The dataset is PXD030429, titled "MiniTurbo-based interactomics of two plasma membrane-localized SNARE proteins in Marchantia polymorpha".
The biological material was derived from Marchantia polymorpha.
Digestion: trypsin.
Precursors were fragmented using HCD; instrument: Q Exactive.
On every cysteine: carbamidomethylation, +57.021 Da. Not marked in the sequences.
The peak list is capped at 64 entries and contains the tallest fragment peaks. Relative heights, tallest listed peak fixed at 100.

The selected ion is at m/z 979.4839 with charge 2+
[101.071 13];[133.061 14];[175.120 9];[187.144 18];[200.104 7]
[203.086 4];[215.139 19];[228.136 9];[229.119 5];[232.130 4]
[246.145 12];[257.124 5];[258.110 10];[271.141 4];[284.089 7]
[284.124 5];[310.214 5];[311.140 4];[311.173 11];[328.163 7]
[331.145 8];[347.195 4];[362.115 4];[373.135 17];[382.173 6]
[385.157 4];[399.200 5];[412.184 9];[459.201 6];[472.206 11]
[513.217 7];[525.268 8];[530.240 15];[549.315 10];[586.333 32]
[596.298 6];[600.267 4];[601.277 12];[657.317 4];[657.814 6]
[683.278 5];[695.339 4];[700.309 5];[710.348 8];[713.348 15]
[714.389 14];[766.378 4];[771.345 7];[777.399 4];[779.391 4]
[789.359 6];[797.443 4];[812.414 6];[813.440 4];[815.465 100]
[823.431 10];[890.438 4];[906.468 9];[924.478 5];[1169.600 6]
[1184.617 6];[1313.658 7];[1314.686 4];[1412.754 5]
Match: MAQQAASTPADQLANLTLN
Match confidence: almost certain
Lower-ranked matches: nothing close
Theoretical neutral mass: 1956.9575 Da; Mass error: -2.2 ppm; Explained intensity: 21%; Backbone bonds with an ion: 9 of 18; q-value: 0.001; Specificity: one end was not made by the enzyme; Residues whose order the peaks leave open: M1-A2, S7-T8, P9-L16
Assigned peaks:
mz,ion
101.071,Imm-Q
133.061,y1
203.086,b2
228.136,y2-H2O
229.119,y2-NH3
246.145,y2
331.145,b3
347.195,y3
459.201,b4
513.217,b5-NH3
530.240,b5
601.277,b6
771.345,b8-H2O
789.359,b8